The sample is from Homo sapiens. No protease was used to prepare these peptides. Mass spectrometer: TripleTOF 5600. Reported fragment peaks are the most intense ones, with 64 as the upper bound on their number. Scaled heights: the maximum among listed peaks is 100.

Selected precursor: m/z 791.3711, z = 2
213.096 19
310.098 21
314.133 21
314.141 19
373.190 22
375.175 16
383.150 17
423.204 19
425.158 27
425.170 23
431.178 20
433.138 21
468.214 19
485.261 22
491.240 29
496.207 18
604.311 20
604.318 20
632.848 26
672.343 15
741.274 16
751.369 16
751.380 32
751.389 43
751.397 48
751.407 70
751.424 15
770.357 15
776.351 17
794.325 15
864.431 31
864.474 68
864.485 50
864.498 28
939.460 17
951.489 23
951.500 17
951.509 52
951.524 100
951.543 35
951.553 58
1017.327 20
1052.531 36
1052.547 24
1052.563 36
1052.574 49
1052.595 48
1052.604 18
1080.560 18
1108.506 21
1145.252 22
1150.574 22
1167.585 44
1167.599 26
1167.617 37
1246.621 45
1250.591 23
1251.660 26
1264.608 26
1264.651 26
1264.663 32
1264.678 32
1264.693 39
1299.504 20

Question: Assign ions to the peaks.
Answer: 491.240 [y4], 604.318 [y5], 751.389 [y6], 864.474 [y7], 951.509 [y8], 1052.563 [y9], 1167.585 [y10], 1264.651 [y11], 1150.574 [y10-NH3], 1246.621 [y11-H2O], 314.133 [internal-PDT]

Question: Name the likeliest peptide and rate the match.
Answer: DSDPDTSLFINVCR
Confidence: secure, 99%

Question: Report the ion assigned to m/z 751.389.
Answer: m/z 751.389 is identified as y6, representing the last 6 residues (FINVCR), charge 1+.